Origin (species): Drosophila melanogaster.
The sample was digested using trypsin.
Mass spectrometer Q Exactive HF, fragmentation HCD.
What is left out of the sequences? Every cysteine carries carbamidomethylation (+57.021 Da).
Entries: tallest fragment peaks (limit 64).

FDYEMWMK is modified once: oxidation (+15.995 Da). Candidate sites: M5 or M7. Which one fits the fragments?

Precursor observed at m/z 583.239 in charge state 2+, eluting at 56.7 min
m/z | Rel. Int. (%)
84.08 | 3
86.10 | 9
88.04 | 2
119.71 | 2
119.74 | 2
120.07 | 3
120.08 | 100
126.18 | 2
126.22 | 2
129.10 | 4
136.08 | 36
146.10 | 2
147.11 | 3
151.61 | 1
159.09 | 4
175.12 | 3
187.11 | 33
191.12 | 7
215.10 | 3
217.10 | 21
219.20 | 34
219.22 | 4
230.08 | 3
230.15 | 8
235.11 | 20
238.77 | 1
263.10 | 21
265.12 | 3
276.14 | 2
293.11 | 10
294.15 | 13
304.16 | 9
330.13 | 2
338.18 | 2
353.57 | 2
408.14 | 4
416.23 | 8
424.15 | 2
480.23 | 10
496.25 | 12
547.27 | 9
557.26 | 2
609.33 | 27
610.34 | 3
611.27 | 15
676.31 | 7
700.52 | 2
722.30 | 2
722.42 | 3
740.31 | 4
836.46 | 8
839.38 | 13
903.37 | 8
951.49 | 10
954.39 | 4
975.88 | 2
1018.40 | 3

The modification is placed on M7, which gives FDYEMWM(ox)K. The fragment evidence, y2 at 294.15 and y3 at 480.23, agrees with M7 but not with M5.

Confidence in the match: high, 99%
Marked peaks:
F immonium 120.08
Y immonium 136.08
b2 263.10
a2 235.11
y4 611.27
y6-CH4SO 839.38
y2 294.15
y3 480.23
internal YE 293.11
y4-CH4SO 547.27
y2-CH4SO 230.15
y3-CH4SO 416.23
y6 903.37
y5-CH4SO 676.31
y1-H2O 129.10
y5 740.31
internal DYE 408.14
W immonium 159.09
internal YE-CO 265.12
K-NH3 immonium 84.08
y1 147.11
y7 1018.40
y2-H2O 276.14
internal YEM 424.15
D immonium 88.04
y5-H2O 722.30
Apparently also in the isolation window: DVDNIISAYR (2+, m/z 583.30): y1 175.12, b2 215.10, b3 330.13, y2 338.18, y4 496.25, b5 557.26, y5 609.33, y6 722.42, y7 836.46, y8 951.49